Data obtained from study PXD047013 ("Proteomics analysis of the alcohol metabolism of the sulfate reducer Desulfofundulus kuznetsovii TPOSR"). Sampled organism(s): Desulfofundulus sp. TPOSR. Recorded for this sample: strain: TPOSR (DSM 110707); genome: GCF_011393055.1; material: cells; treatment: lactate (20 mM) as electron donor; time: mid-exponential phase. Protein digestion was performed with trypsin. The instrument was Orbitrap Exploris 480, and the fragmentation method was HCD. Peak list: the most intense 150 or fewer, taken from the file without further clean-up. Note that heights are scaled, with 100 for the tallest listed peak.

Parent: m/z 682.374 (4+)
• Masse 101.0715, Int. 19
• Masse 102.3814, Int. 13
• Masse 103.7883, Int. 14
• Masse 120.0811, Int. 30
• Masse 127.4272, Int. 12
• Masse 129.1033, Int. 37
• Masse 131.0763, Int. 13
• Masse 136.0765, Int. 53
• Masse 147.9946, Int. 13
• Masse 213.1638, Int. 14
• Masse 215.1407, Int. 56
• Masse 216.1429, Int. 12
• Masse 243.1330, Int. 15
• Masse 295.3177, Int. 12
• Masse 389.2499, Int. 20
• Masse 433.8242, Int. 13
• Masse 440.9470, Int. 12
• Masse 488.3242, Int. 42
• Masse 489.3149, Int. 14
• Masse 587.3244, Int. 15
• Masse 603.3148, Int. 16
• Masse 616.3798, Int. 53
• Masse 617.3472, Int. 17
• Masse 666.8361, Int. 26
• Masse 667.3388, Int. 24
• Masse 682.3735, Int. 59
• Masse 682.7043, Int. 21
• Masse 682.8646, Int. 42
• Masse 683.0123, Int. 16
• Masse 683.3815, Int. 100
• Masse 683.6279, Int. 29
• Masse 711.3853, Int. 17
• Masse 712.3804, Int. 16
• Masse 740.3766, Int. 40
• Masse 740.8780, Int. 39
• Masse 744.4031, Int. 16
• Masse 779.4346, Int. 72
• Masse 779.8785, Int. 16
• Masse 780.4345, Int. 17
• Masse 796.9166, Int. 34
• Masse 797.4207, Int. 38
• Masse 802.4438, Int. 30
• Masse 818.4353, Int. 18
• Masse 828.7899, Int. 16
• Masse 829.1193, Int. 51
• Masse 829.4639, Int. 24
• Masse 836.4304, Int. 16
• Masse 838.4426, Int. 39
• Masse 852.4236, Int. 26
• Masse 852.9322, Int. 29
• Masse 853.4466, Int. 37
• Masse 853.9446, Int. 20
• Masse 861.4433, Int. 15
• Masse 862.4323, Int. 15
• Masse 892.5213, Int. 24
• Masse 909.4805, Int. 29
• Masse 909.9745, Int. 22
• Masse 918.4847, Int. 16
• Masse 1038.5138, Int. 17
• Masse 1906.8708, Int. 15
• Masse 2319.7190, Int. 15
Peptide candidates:
- ELPAGTVDRLHQEQFLIYQVLTR	good
Modifications: none | Monoisotopic mass: 2725.4551 Da | Bond coverage: 7 of 22 | Protein: DNA helicase/exodeoxyribonuclease V, subunit B (SAMN02745219_01957, A0A1M6HA41) | Protein positions: 634-656 | Neutral mass: 2725.467 Da
Peak identities: y3 389.2499 | y4 488.3242 | y5 616.3798 | y6 779.4346 | y7 892.5213 | y21^3 828.7899 | b2 243.1330 | b15^2 861.4433 | b15-H2O^2 852.4236 | b16-NH3^2 909.4805 | a2 215.1407 | precursor^4 682.3735 | Imm-Q 101.0715 | Imm-F 120.0811 | Imm-Y 136.0765 | a2 M+1 216.1429 | y6 M+1 780.4345 | b15-H2O^2 M+1 852.9322 | b16-NH3^2 M+1 909.9745